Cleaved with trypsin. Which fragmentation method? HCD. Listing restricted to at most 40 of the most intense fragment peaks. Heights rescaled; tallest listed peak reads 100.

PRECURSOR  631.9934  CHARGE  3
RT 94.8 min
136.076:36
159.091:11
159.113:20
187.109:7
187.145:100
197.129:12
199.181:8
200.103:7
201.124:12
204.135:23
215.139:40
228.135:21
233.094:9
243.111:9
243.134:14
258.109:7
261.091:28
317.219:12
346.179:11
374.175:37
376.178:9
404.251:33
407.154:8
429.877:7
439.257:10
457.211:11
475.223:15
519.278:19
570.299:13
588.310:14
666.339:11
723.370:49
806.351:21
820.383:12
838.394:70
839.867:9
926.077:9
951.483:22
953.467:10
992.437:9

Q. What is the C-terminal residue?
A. That is lysine (K).

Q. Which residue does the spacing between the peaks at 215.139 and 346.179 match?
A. Measured gap 131.040 versus residue mass 131.040: a match to methionine (M).

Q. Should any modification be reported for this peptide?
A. None.

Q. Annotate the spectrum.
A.
159.113,y3²⁺
187.109,y2-NH3
187.145,a2
197.129,b2-H2O
201.124,int. SL
204.135,y2
215.139,b2
228.135,int. LN
233.094,int. ME-CO
243.111,int. NQ
243.134,int. EL
261.091,int. ME
317.219,y3
346.179,b3
374.175,int. LME
404.251,y4
407.154,int. GFDS
457.211,b4-H2O
475.223,b4
519.278,y5
570.299,b5-H2O
588.310,b5
666.339,y6
723.370,y7
820.383,y8-H2O
838.394,y8
951.483,y9

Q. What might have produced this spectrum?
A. TLMELLNQLDGFDSLGK
Est. probability: 0.99

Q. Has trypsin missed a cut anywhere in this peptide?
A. There are none.

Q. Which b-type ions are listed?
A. b2, b3, b4 and b5.